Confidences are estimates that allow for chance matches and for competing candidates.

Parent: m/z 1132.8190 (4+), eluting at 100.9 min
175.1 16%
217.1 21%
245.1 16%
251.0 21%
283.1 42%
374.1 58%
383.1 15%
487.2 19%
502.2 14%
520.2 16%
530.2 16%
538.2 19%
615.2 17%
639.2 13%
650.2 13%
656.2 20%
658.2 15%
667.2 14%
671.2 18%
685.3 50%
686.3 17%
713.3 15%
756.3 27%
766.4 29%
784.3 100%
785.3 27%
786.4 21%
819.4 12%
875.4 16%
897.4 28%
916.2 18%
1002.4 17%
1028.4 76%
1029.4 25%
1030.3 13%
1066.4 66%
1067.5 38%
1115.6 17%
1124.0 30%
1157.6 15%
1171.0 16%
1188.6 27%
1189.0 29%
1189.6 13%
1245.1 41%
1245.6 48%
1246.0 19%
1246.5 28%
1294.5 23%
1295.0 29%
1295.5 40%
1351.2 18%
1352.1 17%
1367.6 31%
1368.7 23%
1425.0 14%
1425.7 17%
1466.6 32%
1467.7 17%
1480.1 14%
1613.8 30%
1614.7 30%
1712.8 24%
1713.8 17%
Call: LHTDAFVPGQPFELQFLVLENEYQVFVNN[-17.0265]KPIC[+57.0215]QFAHR
Estimated confidence: 35%
Also possible: LHTDAFVPGQPFELQFLVLENEYQVFVN[-17.0265]NKPIC[+57.0215]QFAHR (35%)
Too few site-determining ions to place the modification firmly.
Assignments, taking the likeliest candidate: {"175.1": "y1", "251.0": "b2", "383.1": "y3", "520.2": "b5-H2O", "530.2": "y4", "538.2": "b5", "658.2": "y5", "685.3": "b6", "686.3": "b6 isotope", "756.3": "a7", "766.4": "b7-H2O", "784.3": "b7", "785.3": "b7 isotope", "1002.4": "y16++", "1028.4": "y8", "1029.4": "y8 isotope", "1066.4": "b10", "1067.5": "b10 isotope", "1124.0": "y18++", "1189.0": "y19++", "1245.6": "y20++", "1295.0": "y21++", "1351.2": "y22++", "1367.6": "y11", "1368.7": "y11 isotope", "1425.0": "y23++", "1466.6": "y12", "1467.7": "y12 isotope", "1613.8": "y13", "1614.7": "y13 isotope", "1712.8": "y14", "1713.8": "y14 isotope"}

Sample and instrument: Enzyme: trypsin. Fragmentation | HCD. Fragment tolerance: 0.5 m/z.